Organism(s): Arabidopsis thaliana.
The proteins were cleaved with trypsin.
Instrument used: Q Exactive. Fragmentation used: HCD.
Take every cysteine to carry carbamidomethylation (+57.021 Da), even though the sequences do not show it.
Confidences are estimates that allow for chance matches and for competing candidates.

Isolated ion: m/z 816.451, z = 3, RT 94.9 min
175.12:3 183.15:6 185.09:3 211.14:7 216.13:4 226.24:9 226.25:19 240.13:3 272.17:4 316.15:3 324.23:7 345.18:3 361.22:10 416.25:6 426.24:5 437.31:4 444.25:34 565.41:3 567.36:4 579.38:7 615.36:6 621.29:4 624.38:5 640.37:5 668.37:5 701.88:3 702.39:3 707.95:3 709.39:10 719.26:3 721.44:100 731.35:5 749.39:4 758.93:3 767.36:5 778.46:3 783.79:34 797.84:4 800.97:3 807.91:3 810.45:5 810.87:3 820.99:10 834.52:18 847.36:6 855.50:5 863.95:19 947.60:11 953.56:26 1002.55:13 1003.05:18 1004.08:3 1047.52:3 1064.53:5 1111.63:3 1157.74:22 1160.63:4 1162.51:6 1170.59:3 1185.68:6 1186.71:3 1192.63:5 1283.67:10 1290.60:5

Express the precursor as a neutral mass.
With 1.00728 as the proton mass, (m/z − 1.00728) × 3 = 2446.331 Da.

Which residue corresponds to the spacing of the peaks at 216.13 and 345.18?
gap=129.05; residue=glutamate (E); residue mass=129.04

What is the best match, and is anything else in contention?
KSEVPVS(+79.97)PEEKPLLLPGPPVVR
Reliability: 99%

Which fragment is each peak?
721.44 -> y7, 444.25 -> b4, 783.79 -> prec-H3PO4³⁺, 953.56 -> y18-H3PO4²⁺, 1157.74 -> y11, 863.95 -> b15²⁺, 834.52 -> y8, 1003.05 -> y18²⁺ 13C, 1002.55 -> y18²⁺, 947.60 -> y9, 820.99 -> y15²⁺, 361.22 -> y7²⁺, 709.39 -> b7-H3PO4, 579.38 -> y11²⁺, 211.14 -> internal-PL, 324.23 -> internal-PLL, 183.15 -> internal-PL-CO, 1162.51 -> b10, 416.25 -> a4, 1192.63 -> b11-H3PO4, 640.37 -> b6, 810.45 -> prec-H2O³⁺, 624.38 -> y6, 1064.53 -> b10-H3PO4, 855.50 -> y16-H3PO4²⁺, 426.24 -> b4-H2O, 1290.60 -> b11, 567.36 -> y5, 437.31 -> internal-PLLL, 216.13 -> b2, 345.18 -> b3, 175.12 -> y1, 702.39 -> b13-H3PO4²⁺ 13C, 719.26 -> internal-PVS(+79.97)PEE, 707.95 -> y13²⁺, 701.88 -> b13-H3PO4²⁺, 316.15 -> internal-SEV

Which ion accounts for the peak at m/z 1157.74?
mz=1157.74; ion=y11; description=the last 11 residues (PLLLPGPPVVR), charge 1+